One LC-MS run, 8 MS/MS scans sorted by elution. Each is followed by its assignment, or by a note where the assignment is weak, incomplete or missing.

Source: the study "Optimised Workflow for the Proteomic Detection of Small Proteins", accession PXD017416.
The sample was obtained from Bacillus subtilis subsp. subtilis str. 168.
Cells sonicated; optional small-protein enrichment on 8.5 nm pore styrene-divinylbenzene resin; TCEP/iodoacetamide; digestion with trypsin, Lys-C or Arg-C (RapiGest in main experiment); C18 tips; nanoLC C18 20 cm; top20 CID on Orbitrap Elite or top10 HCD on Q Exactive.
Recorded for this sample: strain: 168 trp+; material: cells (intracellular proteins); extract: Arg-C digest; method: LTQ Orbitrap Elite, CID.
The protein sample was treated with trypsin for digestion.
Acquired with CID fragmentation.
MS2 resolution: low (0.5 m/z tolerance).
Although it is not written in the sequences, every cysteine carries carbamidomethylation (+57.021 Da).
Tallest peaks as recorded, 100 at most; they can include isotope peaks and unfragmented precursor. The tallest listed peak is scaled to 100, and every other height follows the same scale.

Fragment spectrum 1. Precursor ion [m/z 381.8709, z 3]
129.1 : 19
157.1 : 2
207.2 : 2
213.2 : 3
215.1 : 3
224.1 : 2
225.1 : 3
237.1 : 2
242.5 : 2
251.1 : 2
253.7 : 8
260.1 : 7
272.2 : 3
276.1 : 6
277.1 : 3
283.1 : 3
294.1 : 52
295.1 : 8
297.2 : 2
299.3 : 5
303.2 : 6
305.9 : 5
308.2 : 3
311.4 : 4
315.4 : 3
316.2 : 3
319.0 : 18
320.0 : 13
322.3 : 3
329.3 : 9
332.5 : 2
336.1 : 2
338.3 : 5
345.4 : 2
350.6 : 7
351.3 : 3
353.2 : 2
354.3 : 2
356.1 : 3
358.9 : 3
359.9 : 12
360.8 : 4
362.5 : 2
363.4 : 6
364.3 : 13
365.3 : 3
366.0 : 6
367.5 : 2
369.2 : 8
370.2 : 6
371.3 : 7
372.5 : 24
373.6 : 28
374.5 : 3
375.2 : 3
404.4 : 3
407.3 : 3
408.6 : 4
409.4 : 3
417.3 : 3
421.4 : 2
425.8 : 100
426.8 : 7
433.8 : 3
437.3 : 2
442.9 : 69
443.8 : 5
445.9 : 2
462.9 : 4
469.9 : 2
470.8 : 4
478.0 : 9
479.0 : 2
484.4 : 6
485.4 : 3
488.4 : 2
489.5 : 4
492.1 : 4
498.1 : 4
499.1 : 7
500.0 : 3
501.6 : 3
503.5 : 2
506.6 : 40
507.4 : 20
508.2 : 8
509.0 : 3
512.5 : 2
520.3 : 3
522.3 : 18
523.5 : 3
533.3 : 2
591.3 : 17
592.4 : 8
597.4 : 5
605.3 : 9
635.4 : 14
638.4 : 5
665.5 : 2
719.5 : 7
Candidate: MKAGIHPN[+0.9840]FK (confident, 98%)
Mods: deamidation on N8; Elemental formula: C52H82N14O13S; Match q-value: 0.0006; Protein's organism: Bacillus subtilis
Fragment annotation: 129.1 = y1-H2O | 253.7 = y4²⁺ | 260.1 = b2 | 294.1 = y2 | 425.8 = b8²⁺ | 442.9 = y8²⁺ | 506.6 = y9²⁺ | 638.4 = b6

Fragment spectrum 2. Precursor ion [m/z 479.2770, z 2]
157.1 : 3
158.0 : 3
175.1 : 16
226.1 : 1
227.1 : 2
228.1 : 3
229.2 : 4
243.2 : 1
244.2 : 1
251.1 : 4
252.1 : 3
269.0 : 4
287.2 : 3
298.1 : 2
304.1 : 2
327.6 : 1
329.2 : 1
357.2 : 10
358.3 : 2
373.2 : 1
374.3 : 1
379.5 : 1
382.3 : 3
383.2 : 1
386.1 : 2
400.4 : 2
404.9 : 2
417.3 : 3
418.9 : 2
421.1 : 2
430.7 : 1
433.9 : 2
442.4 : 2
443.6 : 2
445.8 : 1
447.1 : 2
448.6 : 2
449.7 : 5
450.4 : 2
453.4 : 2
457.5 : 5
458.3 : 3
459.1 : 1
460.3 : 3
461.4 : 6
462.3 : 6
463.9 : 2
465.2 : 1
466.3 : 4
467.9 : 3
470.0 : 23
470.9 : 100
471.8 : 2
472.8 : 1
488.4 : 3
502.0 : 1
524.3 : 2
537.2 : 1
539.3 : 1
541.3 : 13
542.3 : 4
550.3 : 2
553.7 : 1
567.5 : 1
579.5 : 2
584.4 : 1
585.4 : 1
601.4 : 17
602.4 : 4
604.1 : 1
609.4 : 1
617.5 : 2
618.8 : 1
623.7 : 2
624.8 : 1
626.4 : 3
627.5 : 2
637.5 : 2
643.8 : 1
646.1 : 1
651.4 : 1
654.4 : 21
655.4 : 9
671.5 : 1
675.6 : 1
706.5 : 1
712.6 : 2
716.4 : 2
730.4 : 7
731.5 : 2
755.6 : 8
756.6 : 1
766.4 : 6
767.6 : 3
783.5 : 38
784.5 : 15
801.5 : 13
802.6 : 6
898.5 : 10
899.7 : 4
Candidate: RAELALQ[+0.9840]R (confident, 99%)
Mods: deamidation on Q7; Elemental formula: C40H72N14O13; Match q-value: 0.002; Protein's organism: Bacillus subtilis
Fragment annotation: 157.1 = y1-H2O | 175.1 = y1 | 228.1 = b2 | 287.2 = y2-NH3 | 357.2 = b3 | 358.3 = b3+i | 417.3 = y3 | 470.0 = precursor-H2O²⁺ | 488.4 = y4 | 541.3 = b5 | 542.3 = b5+i | 601.4 = y5 | 602.4 = y5+i | 626.4 = a6 | 654.4 = b6 | 655.4 = b6+i | 730.4 = y6 | 731.5 = y6+i | 766.4 = b7-NH3 | 767.6 = b7-NH3+i | 783.5 = b7 | 784.5 = b7+i | 801.5 = y7 | 802.6 = y7+i

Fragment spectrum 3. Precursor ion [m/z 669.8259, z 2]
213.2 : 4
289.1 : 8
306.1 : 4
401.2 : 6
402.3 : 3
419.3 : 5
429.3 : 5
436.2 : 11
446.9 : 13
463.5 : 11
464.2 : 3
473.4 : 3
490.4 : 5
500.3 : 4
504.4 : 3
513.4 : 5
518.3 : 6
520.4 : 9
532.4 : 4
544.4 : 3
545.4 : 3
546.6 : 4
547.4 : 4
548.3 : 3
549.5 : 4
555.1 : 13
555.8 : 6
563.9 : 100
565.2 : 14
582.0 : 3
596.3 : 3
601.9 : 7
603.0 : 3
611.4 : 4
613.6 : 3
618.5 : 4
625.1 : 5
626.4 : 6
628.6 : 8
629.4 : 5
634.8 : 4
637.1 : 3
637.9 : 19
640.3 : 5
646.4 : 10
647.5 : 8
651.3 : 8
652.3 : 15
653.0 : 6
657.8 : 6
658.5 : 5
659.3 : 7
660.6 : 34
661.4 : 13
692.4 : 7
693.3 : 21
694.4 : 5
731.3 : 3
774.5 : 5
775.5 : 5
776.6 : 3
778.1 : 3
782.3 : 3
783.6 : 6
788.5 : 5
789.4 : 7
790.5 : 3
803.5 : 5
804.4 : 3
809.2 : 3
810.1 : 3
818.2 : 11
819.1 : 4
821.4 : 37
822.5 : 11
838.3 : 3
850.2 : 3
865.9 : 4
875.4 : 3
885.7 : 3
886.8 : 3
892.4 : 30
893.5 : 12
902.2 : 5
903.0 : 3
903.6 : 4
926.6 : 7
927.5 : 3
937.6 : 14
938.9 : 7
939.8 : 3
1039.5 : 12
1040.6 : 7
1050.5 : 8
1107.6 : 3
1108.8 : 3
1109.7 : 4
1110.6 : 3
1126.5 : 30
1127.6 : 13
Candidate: LVSFAQQQ[+0.9840]M[+15.9949]GGR (confident, 98%)
Mods: deamidation on Q8 and oxidation on M9; Elemental formula: C56H91N17O19S; Protein's organism: Bacillus subtilis
Fragment annotation: 213.2 = b2 | 289.1 = y3 | 419.3 = a4 | 429.3 = b4-H2O | 436.2 = y4 | 446.9 = y8²⁺ | 490.4 = a5 | 500.3 = b5-H2O | 518.3 = b5 | 520.4 = y9²⁺ | 563.9 = y10²⁺ | 565.2 = y5 | 646.4 = b6 | 660.6 = precursor-H2O²⁺ | 693.3 = y6 | 694.4 = y6+i | 774.5 = b7 | 821.4 = y7 | 822.5 = y7+i | 892.4 = y8 | 893.5 = y8+i | 903.6 = b8 | 1039.5 = y9 | 1040.6 = y9+i | 1050.5 = b9 | 1107.6 = b10 | 1126.5 = y10 | 1127.6 = y10+i

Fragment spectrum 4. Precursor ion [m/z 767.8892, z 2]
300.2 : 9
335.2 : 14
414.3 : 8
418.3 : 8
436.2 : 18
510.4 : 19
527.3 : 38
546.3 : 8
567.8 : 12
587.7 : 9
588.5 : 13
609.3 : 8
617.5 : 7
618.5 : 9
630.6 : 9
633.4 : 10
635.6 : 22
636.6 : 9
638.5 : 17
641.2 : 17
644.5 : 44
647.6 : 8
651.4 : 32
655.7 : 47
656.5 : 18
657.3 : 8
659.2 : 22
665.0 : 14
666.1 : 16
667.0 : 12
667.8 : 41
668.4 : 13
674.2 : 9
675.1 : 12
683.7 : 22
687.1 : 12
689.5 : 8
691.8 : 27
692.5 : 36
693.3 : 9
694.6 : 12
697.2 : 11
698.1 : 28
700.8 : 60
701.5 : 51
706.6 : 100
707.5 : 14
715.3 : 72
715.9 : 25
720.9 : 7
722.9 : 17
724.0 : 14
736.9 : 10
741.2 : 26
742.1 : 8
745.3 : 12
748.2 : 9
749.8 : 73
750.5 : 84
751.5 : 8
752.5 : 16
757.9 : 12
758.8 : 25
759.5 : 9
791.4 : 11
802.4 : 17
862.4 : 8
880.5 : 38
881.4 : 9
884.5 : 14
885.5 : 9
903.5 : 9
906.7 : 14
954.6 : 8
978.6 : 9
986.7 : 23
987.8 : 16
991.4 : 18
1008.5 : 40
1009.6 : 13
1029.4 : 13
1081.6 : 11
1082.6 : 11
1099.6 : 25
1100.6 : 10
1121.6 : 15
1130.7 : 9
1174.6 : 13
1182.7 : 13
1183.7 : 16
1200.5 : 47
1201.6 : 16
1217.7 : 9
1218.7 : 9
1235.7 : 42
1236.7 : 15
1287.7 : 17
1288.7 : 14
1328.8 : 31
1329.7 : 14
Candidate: SLVNLQNN[+0.9840]SQTKTS (likely, 80%) or SLVNLQN[+0.9840]NSQTKTS (unlikely, 15%)
Same sequence; the site is what is uncertain.
Protein's organism: Bacillus subtilis
Fragment annotation, taking the likeliest candidate: 300.2 = b3 | 335.2 = y3 | 414.3 = b4 | 418.3 = y4-H2O | 436.2 = y4 | 510.4 = b5-NH3 | 527.3 = b5 | 546.3 = y5-H2O | 609.3 = y11-H2O²⁺ | 618.5 = y11²⁺ | 633.4 = y6-H2O | 638.5 = b6-NH3 | 651.4 = y6 | 667.8 = y12²⁺ | 752.5 = b7-NH3 | 862.4 = y8-H2O | 880.5 = y8 | 881.4 = y8+i | 884.5 = b8 | 885.5 = b8+i | 954.6 = b9-NH3 | 1008.5 = y9 | 1009.6 = y9+i | 1081.6 = b10-H2O | 1082.6 = b10-NH3 | 1099.6 = b10 | 1100.6 = b10+i | 1121.6 = y10 | 1182.7 = b11-H2O | 1183.7 = b11-NH3 | 1200.5 = b11 | 1201.6 = b11+i | 1218.7 = y11-NH3 | 1235.7 = y11 | 1236.7 = y11+i | 1328.8 = b12 | 1329.7 = b12+i

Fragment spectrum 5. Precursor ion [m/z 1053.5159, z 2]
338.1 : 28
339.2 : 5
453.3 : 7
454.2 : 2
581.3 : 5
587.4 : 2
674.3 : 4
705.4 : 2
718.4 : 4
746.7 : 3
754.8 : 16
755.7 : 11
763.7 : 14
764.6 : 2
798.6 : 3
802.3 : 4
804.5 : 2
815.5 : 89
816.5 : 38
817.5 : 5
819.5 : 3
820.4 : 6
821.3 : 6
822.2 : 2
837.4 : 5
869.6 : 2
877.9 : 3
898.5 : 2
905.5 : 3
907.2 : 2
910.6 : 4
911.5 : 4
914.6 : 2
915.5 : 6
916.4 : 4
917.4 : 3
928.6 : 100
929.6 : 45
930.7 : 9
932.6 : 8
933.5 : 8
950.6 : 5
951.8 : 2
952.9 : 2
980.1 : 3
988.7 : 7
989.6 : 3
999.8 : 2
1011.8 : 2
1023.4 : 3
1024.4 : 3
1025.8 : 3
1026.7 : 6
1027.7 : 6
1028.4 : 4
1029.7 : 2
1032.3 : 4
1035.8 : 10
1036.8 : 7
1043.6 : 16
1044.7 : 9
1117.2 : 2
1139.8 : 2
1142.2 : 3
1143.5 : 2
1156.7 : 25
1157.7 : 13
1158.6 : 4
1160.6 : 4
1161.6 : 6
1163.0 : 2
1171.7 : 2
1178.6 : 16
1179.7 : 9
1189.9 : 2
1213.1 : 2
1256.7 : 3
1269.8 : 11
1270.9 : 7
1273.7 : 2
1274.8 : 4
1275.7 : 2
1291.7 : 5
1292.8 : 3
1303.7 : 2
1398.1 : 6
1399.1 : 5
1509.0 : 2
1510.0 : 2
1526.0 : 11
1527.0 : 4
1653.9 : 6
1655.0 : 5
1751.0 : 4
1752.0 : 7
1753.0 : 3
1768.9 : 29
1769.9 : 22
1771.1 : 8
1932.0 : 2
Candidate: SYTNDQQILDLPHKDYR (confident, 99%)
Mods: none; Elemental formula: C92H140N26O31; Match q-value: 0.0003; Protein's organism: Bacillus subtilis
Fragment annotation: 338.1 = y2 | 453.3 = y3 | 454.2 = y3+i | 718.4 = y5 | 763.7 = y12²⁺ or b13²⁺ | 815.5 = y6 | 816.5 = y6+i | 819.5 = b7-H2O | 820.4 = b7-NH3 | 837.4 = b7 | 910.6 = y7-H2O | 928.6 = y7 | 929.6 = y7+i | 932.6 = b8-H2O | 950.6 = b8 | 951.8 = b8+i | 1043.6 = y8 | 1156.7 = y9 | 1157.7 = y9+i | 1160.6 = b10-H2O | 1161.6 = b10-NH3 | 1178.6 = b10 | 1179.7 = b10+i | 1269.8 = y10 | 1270.9 = y10+i | 1273.7 = b11-H2O | 1291.7 = b11 | 1292.8 = b11+i | 1526.0 = y12 | 1527.0 = y12+i | 1653.9 = b14 | 1655.0 = b14+i | 1768.9 = b15 | 1769.9 = b15+i | 1932.0 = b16

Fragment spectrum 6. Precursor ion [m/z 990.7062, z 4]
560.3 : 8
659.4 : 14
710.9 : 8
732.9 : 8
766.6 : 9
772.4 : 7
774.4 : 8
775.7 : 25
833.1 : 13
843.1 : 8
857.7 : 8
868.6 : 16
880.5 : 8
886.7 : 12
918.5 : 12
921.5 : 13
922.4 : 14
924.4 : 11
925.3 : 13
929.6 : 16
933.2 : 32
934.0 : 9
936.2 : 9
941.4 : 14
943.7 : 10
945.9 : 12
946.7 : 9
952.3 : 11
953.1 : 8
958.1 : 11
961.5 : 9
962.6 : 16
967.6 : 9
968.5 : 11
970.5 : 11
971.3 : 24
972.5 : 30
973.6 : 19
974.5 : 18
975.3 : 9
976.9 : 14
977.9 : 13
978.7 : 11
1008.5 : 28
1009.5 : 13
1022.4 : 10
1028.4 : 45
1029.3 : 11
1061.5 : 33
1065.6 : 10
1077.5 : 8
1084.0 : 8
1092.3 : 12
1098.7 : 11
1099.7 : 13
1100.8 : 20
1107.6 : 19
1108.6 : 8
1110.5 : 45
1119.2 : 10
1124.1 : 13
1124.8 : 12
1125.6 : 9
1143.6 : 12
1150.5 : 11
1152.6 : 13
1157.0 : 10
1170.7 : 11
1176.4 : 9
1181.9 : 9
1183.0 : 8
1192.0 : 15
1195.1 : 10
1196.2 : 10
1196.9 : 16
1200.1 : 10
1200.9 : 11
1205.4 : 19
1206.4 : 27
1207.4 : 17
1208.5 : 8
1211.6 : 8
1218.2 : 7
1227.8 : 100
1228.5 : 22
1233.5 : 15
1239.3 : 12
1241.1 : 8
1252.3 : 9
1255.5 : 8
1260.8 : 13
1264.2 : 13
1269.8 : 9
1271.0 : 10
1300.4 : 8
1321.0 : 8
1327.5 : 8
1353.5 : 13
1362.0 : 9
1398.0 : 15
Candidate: EN[+0.9840]GDDVFVHFSAIQSDGFKSLDEGQKVSFDVEQGAR isolated at M+1 (likely, 75%) or EN[+0.9840]GDDVFVHFSAIQ[+0.9840]SDGFKSLDEGQKVSFDVEQGAR (unlikely, 5%) or EN[+0.9840]GDDVFVHFSAIQSDGFKSLDEGQ[+0.9840]KVSFDVEQGAR (unlikely, 5%)
Protein's organism: Bacillus subtilis
Fragment annotation, taking the likeliest candidate: 560.3 = y5 | 659.4 = y6 | 710.9 = y13²⁺ | 774.4 = y7 | 843.1 = y23³⁺ | 921.5 = y8 | 933.2 = y17²⁺ | 1008.5 = y9 | 1009.5 = y9+i | 1028.4 = y28³⁺ | 1061.5 = y29³⁺ or y19-H2O²⁺ | 1107.6 = y10 | 1108.6 = y10+i | 1110.5 = y30³⁺ | 1200.1 = y22²⁺ | 1264.2 = y23²⁺ | 1321.0 = y24²⁺

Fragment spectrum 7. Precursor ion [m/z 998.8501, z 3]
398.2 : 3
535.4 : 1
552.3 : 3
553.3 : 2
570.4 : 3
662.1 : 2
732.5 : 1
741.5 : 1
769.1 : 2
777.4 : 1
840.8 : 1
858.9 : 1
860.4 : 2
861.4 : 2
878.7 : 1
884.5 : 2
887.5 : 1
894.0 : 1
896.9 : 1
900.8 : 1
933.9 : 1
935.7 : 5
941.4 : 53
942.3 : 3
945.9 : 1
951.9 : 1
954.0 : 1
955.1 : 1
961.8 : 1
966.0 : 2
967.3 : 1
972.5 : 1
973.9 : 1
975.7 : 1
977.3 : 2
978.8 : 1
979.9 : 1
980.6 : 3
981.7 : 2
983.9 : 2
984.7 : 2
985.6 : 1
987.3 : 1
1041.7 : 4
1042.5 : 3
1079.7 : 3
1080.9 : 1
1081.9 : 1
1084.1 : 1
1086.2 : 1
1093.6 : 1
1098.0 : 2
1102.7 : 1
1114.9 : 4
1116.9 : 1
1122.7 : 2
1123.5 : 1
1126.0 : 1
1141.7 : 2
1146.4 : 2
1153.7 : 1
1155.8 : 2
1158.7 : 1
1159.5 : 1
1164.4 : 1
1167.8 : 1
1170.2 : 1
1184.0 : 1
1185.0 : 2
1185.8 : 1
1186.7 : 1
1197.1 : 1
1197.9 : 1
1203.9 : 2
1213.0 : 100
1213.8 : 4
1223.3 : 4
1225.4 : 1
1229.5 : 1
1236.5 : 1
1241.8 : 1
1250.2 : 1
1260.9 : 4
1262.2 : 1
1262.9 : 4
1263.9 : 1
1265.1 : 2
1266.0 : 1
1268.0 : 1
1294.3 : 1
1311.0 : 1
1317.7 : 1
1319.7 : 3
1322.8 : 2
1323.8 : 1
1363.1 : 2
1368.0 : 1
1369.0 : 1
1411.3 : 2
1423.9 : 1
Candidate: TAPSNVPVFN[+0.9840]PAFDITPHDLISGIITEK (likely, 80%)
Fragment annotation: 552.3 = b6-H2O | 570.4 = b6 | 662.1 = y12²⁺ | 941.4 = y26³⁺ | 983.9 = y18²⁺ | 1041.7 = y19²⁺ | 1213.0 = y22²⁺ | 1262.9 = y23²⁺ | 1319.7 = y24²⁺ | 1322.8 = y12 | 1323.8 = y12+i

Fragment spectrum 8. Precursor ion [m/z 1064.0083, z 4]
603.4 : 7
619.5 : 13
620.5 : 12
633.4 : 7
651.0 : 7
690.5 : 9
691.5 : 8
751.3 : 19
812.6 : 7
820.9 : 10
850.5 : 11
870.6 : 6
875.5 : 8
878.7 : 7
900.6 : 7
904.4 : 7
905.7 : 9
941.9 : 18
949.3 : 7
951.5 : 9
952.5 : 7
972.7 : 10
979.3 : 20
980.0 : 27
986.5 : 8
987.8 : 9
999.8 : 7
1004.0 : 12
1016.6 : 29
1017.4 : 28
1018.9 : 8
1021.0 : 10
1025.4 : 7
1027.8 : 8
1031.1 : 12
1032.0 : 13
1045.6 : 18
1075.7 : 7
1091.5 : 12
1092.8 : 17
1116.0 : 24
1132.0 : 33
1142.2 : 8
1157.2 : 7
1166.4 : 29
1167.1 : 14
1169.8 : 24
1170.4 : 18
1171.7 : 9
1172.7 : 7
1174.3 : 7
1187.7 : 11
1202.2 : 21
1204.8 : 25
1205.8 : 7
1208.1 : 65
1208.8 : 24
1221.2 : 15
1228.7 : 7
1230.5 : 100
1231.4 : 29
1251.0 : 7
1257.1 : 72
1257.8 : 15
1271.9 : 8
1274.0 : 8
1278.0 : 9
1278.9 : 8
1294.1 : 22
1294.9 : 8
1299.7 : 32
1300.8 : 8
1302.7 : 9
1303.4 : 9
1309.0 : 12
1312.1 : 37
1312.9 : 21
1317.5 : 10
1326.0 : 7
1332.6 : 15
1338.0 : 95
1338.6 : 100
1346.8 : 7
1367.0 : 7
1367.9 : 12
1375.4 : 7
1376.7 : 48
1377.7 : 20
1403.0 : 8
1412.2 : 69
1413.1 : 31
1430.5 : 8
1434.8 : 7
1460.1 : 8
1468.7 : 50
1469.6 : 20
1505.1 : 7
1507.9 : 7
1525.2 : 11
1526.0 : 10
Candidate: no confident match